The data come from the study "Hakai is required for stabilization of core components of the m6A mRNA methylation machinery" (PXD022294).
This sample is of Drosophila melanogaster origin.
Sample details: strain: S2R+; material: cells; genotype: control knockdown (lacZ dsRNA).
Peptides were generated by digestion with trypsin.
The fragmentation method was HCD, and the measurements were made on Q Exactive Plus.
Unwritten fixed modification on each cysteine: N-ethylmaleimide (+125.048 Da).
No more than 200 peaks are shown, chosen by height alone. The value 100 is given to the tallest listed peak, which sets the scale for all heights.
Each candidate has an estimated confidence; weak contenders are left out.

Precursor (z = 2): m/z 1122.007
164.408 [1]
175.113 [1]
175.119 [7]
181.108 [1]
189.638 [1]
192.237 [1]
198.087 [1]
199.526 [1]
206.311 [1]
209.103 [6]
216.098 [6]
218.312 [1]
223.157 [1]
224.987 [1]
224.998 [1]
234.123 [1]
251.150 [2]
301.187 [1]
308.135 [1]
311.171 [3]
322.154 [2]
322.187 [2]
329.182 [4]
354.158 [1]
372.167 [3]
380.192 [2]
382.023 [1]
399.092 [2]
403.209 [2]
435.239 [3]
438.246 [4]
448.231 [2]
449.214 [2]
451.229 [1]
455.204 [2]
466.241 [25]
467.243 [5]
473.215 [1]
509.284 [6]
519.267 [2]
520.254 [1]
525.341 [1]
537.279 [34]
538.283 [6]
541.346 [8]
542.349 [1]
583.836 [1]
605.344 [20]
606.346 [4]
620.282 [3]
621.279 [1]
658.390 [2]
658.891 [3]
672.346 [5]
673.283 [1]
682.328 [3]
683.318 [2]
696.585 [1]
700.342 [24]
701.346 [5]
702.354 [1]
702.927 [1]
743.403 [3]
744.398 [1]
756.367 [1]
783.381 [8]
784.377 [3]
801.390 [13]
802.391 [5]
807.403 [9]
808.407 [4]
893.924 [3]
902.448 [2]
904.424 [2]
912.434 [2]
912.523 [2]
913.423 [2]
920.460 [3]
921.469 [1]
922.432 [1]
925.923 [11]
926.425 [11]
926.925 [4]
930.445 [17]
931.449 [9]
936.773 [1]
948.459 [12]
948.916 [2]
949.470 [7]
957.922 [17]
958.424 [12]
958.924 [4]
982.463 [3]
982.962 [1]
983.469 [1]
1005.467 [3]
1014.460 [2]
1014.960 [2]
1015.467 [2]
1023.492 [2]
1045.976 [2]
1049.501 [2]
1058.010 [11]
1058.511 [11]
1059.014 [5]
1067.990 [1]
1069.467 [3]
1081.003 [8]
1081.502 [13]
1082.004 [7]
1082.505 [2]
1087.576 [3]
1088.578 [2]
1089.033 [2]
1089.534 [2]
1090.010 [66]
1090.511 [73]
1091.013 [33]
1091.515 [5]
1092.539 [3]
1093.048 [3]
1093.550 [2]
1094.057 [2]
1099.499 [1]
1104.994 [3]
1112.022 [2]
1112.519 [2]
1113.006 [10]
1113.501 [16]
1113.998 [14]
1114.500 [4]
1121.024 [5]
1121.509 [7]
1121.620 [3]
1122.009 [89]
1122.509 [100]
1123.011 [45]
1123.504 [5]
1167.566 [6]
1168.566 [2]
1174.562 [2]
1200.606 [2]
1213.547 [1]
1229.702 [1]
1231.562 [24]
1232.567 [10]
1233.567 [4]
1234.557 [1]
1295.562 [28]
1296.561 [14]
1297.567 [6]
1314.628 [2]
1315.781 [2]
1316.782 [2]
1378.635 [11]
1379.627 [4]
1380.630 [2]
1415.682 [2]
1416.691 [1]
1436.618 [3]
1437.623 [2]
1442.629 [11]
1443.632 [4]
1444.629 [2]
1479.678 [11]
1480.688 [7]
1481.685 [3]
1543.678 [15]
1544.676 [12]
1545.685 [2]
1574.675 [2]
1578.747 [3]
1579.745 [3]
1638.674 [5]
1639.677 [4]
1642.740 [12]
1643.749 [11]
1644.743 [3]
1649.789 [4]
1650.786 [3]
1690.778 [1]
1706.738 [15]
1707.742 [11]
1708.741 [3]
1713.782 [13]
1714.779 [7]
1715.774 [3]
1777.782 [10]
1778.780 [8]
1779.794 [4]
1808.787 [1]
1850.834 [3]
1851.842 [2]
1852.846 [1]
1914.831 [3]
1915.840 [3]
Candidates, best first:
  NTIHAYTFPEM(+15.99)DSDGILM(+15.99)R | firm
Chemical formula: C96H147N25O33S2; Calculated mass: 2242.0035 Da; Share of listed intensity explained: 86%; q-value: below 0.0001; Taxon: Drosophila melanogaster; Neutral mass: 2241.999 Da; Order not fixed by the main ion series: N1-T2, P9-E10, S13-D14, G15-I16
Interpreted peaks: y1 at 175.119, internal-HA-CO at 181.108, b2-H2O at 198.087, internal-HA at 209.103, b2 at 216.098, internal-IH-CO at 223.157, internal-IH at 251.150, a3 at 301.187, b3-H2O at 311.171, y2 at 322.154, internal-IHA at 322.187, b3 at 329.182, internal-HAY at 372.167, y3 at 435.239, a4 at 438.246, b4-H2O at 448.231, b4-NH3 at 449.214, b4 at 466.241, b4 13C at 467.243, internal-HAYT at 473.215, a5 at 509.284, b5-H2O at 519.267, b5-NH3 at 520.254, b5 at 537.279, b5 13C at 538.283, y5-CH4SO at 541.346, y5-CH4SO 13C at 542.349, y5 at 605.344, y5 13C at 606.346, a6 at 672.346, b6-H2O at 682.328, b6-NH3 at 683.318, b6 at 700.342, b6 13C at 701.346, b6 13C2 at 702.354, y7-CH4SO at 743.403, b7-H2O at 783.381, b7-H2O 13C at 784.377, b7 at 801.390, b7 13C at 802.391, y7 at 807.403, y7 13C at 808.407, y8-H2O at 904.424, a8 at 920.460, a8 13C at 921.469, y8 at 922.432, y16-CH4SO++ at 925.923, y16-CH4SO++ 13C at 926.425, y16-CH4SO++ 13C2 at 926.925, b8-H2O at 930.445, b8-H2O 13C at 931.449, b8 at 948.459, y16-H2O++ at 948.916, b8 13C at 949.470, y16++ at 957.922, y16++ 13C at 958.424, y16++ 13C2 at 958.924, y17-CH4SO++ at 982.463, y17-CH4SO++ 13C at 982.962, y17-CH4SO++ 13C2 at 983.469, y17-H2O++ at 1005.467, y17++ at 1014.460, y17++ 13C at 1014.960, y17++ 13C2 at 1015.467, y9 at 1069.467, precursor-CH4SO++ at 1090.010, precursor-CH4SO++ 13C at 1090.511, precursor-CH4SO++ 13C2 at 1091.013, precursor-CH4SO++ 13C3 at 1091.515, precursor-H2O++ at 1113.006, precursor-NH3++ at 1113.501, precursor-NH3++ 13C at 1113.998, precursor-NH3++ 13C2 at 1114.500, precursor++ at 1122.009, precursor++ 13C at 1122.509, precursor++ 13C2 at 1123.011, precursor++ 13C3 at 1123.504, b10 at 1174.562, y11-CH4SO at 1231.562, y11-CH4SO 13C at 1232.567, y11-CH4SO 13C2 at 1233.567, y11 at 1295.562, y11 13C at 1296.561, y11 13C2 at 1297.567, y12-CH4SO at 1378.635, y12-CH4SO 13C at 1379.627, y12-CH4SO 13C2 at 1380.630, b12 at 1436.618, b12 13C at 1437.623, y12 at 1442.629, y12 13C at 1443.632, y12 13C2 at 1444.629, y13-CH4SO at 1479.678, y13-CH4SO 13C at 1480.688, y13-CH4SO 13C2 at 1481.685, y13 at 1543.678, y13 13C at 1544.676, y13 13C2 at 1545.685, b14-CH4SO at 1574.675, b14 at 1638.674, b14 13C at 1639.677, y14-CH4SO at 1642.740, y14-CH4SO 13C at 1643.749, y14-CH4SO 13C2 at 1644.743, y14 at 1706.738, y14 13C at 1707.742, y14 13C2 at 1708.741, y15-CH4SO at 1713.782, y15-CH4SO 13C at 1714.779, y15-CH4SO 13C2 at 1715.774, y15 at 1777.782, y15 13C at 1778.780, y15 13C2 at 1779.794, b16 at 1808.787, y16-CH4SO at 1850.834, y16-CH4SO 13C at 1851.842, y16-CH4SO 13C2 at 1852.846, y16 at 1914.831, y16 13C at 1915.840